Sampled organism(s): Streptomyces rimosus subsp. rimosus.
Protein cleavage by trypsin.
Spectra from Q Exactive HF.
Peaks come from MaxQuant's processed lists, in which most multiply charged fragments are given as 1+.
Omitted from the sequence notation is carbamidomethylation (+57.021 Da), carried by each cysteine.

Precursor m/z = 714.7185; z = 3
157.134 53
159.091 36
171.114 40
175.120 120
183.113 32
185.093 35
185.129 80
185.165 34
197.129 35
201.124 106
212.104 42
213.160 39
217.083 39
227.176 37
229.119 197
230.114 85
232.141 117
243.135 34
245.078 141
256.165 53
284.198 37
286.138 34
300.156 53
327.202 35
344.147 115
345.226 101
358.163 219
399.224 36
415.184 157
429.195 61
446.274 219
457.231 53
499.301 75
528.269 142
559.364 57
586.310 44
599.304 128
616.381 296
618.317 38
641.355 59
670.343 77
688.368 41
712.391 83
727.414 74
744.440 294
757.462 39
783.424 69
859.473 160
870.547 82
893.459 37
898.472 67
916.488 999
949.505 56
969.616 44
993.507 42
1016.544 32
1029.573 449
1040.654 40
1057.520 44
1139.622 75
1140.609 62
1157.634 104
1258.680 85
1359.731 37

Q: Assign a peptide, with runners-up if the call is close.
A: IDEVALAATTQIGDQGLTLGR
Chance of being right: 0.99
Not ruled out: none

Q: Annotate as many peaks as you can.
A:
175.120 → y1
232.141 → y2
345.226 → y3
446.274 → y4
559.364 → y5
616.381 → y6
744.440 → y7
859.473 → y8
916.488 → y9
1029.573 → y10
1157.634 → y11
1258.680 → y12
1359.731 → y13
229.119 → b2
358.163 → b3
457.231 → b4
528.269 → b5
641.355 → b6
712.391 → b7
783.424 → b8
727.414 → y7-NH3
898.472 → y9-H2O
1139.622 → y11-H2O
1140.609 → y11-NH3
201.124 → a2
157.134 → int(AL-CO)
171.114 → int(VA)
185.129 → int(AL)
212.104 → int(TQ-H2O)
217.083 → int(DE-CO)
230.114 → int(TQ)
245.078 → int(DE)
256.165 → int(ALA)
284.198 → int(VAL)
300.156 → int(EVA)
327.202 → int(ALAA)
344.147 → int(DEV)
415.184 → int(DEVA)

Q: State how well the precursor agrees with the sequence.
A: The m/z calculates to 714.7182, so the error is +0.4 ppm.

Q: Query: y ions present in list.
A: y1, y2, y3, y4, y5, y6, y7, y8, y9, y10, y11, y12 and y13.

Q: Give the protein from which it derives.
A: 3-oxoadipyl-CoA/3-oxo-5,6-dehydrosuberyl-CoA thiolase (paaJ3, A0ABY3YWU4), residues 55 to 75.

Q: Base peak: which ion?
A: m/z: 916.488 | Ion: y9 | Description: the last 9 residues (GDQGLTLGR), charge 1+